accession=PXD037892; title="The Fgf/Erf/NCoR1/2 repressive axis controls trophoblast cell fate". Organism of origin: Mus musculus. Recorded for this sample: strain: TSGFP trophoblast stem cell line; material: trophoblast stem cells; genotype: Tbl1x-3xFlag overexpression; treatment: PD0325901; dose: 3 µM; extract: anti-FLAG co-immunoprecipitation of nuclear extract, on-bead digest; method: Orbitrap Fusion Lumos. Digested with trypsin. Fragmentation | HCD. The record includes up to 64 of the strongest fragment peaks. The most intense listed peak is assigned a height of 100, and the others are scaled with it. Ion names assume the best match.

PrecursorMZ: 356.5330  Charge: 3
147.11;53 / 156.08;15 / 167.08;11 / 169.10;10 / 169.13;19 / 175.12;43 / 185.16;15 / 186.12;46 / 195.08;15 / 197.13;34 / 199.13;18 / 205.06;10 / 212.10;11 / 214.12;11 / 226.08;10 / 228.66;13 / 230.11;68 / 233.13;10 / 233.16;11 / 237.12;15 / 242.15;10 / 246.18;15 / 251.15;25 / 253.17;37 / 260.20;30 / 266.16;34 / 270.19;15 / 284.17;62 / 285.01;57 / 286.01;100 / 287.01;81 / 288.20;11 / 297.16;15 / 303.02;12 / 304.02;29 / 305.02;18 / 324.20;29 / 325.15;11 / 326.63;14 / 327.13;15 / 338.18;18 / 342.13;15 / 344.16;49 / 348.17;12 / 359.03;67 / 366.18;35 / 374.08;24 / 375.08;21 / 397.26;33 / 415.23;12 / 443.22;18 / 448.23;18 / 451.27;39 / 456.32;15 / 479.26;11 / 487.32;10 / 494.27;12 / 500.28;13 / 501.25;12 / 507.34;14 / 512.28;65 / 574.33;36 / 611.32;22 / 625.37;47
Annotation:
147.11,y1+
284.17,y2+
397.26,y3+
199.13,y3++
512.28,y4+
625.37,y5+
242.15,y6+++
230.11,b2+
344.16,b3+
443.22,b4+
266.16,y2-H2O+
494.27,y4-H2O+
212.10,b2-H2O+
327.13,b3-NH3+
415.23,a4+
366.18,int DLH
479.26,int LDLH
Suggested sequence: TQNVLDLHK (99%)
Formula: C46H78N14O15 | Calculated mass: 1066.5771 Da | Bond coverage: 7 of 8 | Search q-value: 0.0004 | Residues whose order the peaks leave open: T1-Q2